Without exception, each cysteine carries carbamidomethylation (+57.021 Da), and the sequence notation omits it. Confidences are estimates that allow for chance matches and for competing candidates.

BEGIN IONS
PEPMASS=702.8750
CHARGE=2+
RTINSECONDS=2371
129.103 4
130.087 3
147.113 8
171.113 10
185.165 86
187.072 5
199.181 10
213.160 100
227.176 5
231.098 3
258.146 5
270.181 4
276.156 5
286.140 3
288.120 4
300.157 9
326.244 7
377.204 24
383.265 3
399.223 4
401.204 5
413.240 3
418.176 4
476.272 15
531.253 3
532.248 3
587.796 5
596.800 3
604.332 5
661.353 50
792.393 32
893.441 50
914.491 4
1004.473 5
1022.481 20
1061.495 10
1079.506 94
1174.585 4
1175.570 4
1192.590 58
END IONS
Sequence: VLLGETMGQVTEK [very high]
Modifications: none
Elemental formula: C60H105N15O21S
Calculated monoisotopic mass: 1403.7330 Da
Protein match: Integrin alpha-9 (ITGA9, Q13797)
Position in protein: 533-545
Neutral mass: 1403.735 Da
Assigned peaks: 147.113 is y1; 276.156 is y2; 377.204 is y3; 476.272 is y4; 604.332 is y5; 661.353 is y6; 792.393 is y7; 893.441 is y8; 1022.481 is y9; 1079.506 is y10; 1192.590 is y11; 596.800 is y11++; 213.160 is b2; 326.244 is b3; 383.265 is b4; 129.103 is y1-H2O; 130.087 is y1-NH3; 258.146 is y2-H2O; 1004.473 is y9-H2O; 1061.495 is y10-H2O; 531.253 is y10-H2O++; 1174.585 is y11-H2O; 1175.570 is y11-NH3; 587.796 is y11-H2O++; 185.165 is a2; 171.113 is int(LG); 187.072 is int(GE); 199.181 is int(LL-CO); 227.176 is int(LL); 231.098 is int(ET); 288.120 is int(GET); 300.157 is int(LGE); 401.204 is int(LGET); 413.240 is int(LLGE); 418.176 is int(TMGQ)

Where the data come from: In terms of species, the sample is from Homo sapiens. Fragmented by HCD.